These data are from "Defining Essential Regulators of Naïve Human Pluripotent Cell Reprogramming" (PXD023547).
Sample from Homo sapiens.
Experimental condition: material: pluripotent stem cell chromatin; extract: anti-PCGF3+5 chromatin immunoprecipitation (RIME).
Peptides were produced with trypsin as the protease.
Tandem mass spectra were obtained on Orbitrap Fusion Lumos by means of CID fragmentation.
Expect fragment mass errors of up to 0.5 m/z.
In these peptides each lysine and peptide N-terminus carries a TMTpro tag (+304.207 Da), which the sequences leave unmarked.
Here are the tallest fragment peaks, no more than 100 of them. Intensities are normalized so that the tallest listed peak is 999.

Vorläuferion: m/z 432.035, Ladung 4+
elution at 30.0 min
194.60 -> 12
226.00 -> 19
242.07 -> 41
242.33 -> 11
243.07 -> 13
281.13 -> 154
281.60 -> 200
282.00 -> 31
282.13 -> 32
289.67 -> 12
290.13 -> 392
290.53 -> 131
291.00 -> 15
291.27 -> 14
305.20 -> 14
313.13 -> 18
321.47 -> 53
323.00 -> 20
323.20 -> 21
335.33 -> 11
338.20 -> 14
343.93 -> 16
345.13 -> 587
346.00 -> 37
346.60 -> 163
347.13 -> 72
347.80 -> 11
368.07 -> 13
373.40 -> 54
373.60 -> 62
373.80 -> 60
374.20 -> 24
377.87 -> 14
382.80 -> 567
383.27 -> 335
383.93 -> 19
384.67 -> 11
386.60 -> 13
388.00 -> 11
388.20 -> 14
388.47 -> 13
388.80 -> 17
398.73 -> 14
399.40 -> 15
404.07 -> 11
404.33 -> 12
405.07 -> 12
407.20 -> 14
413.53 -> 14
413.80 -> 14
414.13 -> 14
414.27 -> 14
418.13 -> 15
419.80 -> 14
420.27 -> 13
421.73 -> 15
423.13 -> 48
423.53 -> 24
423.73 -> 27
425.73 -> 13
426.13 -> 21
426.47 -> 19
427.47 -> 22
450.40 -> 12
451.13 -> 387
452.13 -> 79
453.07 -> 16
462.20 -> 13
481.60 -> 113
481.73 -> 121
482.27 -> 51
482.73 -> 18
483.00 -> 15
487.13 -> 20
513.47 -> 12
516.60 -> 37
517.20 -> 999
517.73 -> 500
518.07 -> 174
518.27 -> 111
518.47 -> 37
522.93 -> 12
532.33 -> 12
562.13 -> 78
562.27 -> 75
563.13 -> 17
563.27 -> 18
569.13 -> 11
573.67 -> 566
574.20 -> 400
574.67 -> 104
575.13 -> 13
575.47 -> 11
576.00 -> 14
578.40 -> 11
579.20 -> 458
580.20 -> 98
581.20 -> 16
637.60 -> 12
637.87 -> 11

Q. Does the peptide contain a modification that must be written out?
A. None to report.

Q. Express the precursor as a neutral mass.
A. Neutral mass = 4 × (m/z − 1.00728) = 1724.111 Da.

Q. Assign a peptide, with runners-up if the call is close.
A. KGPAAIQK [fairly confident, 85%]; something else [doubtful, 15%]

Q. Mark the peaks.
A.
m/z 517.20: b(5)++
m/z 573.67: b(6)++
m/z 579.20: y(2)
m/z 451.13: y(1)
m/z 346.60: y(3)++
m/z 290.53: y(2)++
m/z 481.73: b(4)++
m/z 580.20: y(2) M+1
m/z 452.13: y(1) M+1

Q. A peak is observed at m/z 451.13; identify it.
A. m/z: 451.13 | Ion: y(1) | Description: the last residue (K), charge 1+

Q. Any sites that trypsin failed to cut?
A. Cleavage did not occur after K1; the total is 1.

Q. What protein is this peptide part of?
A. Keratin, type I cytoskeletal 9 (KRT9, P35527), residues 192 to 199.

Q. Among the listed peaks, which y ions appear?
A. y1, y2 and y3.